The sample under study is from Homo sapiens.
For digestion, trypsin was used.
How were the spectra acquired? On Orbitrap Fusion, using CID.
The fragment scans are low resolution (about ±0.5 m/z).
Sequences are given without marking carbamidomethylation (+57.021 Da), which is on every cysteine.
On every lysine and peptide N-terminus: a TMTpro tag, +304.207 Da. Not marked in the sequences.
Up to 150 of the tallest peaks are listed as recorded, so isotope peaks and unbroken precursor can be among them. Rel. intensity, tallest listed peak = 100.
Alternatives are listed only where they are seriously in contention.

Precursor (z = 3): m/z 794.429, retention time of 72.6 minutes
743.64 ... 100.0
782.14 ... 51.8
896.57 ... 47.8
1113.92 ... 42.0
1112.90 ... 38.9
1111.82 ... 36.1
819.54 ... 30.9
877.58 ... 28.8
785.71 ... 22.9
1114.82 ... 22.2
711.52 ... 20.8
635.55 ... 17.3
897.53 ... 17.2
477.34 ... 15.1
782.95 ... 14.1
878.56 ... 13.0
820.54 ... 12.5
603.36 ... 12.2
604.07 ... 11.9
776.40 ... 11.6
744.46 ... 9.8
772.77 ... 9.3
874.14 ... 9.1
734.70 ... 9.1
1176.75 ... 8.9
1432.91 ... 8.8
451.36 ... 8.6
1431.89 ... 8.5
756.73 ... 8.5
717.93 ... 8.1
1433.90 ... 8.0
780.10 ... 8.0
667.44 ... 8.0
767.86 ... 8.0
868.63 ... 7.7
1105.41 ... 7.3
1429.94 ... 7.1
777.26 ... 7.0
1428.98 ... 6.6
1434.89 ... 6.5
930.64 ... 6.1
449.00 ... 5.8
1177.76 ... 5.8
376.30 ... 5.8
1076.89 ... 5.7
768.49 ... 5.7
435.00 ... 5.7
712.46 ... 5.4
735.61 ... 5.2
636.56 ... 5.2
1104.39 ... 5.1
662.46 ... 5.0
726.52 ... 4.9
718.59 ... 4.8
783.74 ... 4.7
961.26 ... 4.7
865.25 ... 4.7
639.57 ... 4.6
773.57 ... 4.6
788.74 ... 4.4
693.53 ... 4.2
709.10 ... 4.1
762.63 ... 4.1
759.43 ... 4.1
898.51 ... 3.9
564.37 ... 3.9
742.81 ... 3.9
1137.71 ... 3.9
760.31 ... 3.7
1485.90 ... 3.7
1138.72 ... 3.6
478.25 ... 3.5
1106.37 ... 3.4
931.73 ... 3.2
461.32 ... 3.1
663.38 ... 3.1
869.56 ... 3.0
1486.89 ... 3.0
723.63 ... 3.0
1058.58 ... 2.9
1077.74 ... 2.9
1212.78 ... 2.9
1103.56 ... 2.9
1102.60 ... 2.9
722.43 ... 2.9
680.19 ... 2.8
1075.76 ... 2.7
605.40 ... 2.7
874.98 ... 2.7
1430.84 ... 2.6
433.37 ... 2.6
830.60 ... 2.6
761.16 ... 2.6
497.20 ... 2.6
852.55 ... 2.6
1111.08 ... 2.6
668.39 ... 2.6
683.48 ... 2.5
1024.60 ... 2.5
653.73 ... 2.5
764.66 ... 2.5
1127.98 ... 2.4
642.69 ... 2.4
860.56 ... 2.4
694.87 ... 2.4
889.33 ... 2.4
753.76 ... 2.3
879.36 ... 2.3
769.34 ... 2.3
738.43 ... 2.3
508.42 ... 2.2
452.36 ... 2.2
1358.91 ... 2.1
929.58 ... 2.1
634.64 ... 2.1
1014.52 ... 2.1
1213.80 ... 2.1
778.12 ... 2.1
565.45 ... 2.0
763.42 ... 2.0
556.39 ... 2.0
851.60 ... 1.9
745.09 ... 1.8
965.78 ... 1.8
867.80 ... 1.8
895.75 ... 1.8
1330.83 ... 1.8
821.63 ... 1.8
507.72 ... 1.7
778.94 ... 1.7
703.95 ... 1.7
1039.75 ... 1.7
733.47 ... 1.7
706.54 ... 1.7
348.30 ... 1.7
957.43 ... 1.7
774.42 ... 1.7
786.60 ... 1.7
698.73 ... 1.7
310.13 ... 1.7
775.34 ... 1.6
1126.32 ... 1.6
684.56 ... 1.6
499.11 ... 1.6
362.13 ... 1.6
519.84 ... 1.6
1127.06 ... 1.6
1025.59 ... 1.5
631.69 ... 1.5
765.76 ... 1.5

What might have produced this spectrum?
{"GVGSGPHPPDTQQPSPSK": 0.99}

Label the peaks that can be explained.
451.36 is y1, 452.36 is y1 M+1, 461.32 is b2, 603.36 is b10 2+, 605.40 is b4, 635.55 is y3, 636.56 is y3 M+1, 662.46 is b5, 717.93 is b12 2+, 722.43 is y4, 734.70 is y11-H2O 2+, 743.64 is y11 2+, 759.43 is b6, 782.14 is b13 2+, 819.54 is y5, 820.54 is y5 M+1, 874.14 is b15 2+, 896.57 is b7, 897.53 is b7 M+1, 1075.76 is y7, 1176.75 is y8, 1177.76 is y8 M+1, 1485.90 is y11, 1486.89 is y11 M+1

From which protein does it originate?
Tensin-3 (TNS3, Q68CZ2), residues 646 to 663.

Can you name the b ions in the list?
b2, b4, b5, b6, b7, b10, b12, b13 and b15.

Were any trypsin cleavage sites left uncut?
None present.

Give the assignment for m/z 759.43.
Assignment for m/z 759.43: b6, i.e. the first 6 residues (GVGSGP), charge 1+.